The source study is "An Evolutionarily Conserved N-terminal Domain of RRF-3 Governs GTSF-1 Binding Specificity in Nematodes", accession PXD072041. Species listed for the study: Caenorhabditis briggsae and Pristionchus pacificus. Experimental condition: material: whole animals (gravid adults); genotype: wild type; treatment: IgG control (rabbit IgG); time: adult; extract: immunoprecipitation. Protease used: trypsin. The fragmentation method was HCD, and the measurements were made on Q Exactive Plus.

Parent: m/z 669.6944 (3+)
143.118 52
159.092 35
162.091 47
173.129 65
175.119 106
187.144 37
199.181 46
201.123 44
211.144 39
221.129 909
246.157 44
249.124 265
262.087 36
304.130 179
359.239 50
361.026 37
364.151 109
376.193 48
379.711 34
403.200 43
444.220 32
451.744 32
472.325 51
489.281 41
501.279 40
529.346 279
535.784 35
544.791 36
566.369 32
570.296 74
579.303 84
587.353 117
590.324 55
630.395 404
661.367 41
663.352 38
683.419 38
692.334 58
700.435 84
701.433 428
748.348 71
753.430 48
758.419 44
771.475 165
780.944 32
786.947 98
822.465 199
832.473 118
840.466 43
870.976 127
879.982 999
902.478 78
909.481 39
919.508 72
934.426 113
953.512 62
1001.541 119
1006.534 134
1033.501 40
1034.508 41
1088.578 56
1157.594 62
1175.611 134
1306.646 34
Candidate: TFDATRPLVSSMATGLLAR, probability 0.99
Elemental formula: C87H147N25O27S | Monoisotopic mass: 2006.0619 Da | Mass error: -0.3 ppm | Explained intensity: 75% | Bonds covered: 16 of 18 | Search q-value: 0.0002 | From protein: Medium-chain specific acyl-CoA dehydrogenase, mitochondrial (WBGene00095428, A0A454XRX1) | Organism: Pristionchus pacificus | Observed mass: 2006.061 Da | Order not fixed by the main ion series: T5-R6, P7-L8
Assignments: [(879.98, "y17^2+"), (221.13, "a2"), (701.43, "y7"), (630.40, "y6"), (529.35, "y5"), (249.12, "b2"), (822.47, "y16^2+"), (1006.53, "y10"), (1175.61, "b11"), (870.98, "y17-18^2+"), (1001.54, "b9"), (832.47, "y8"), (364.15, "b3"), (175.12, "y1"), (786.95, "y15^2+"), (579.30, "b11-18^2+"), (902.48, "b8"), (919.51, "y9"), (1157.59, "b11-18"), (953.51, "y18^2+"), (692.33, "b6"), (1088.58, "b10"), (472.33, "y4"), (359.24, "y3"), (246.16, "y2"), (501.28, "b9^2+"), (211.14, "int PL"), (683.42, "y7-18"), (544.79, "b10^2+"), (535.78, "b10-18^2+"), (1306.65, "b12"), (444.22, "int DATR"), (451.74, "b8^2+")]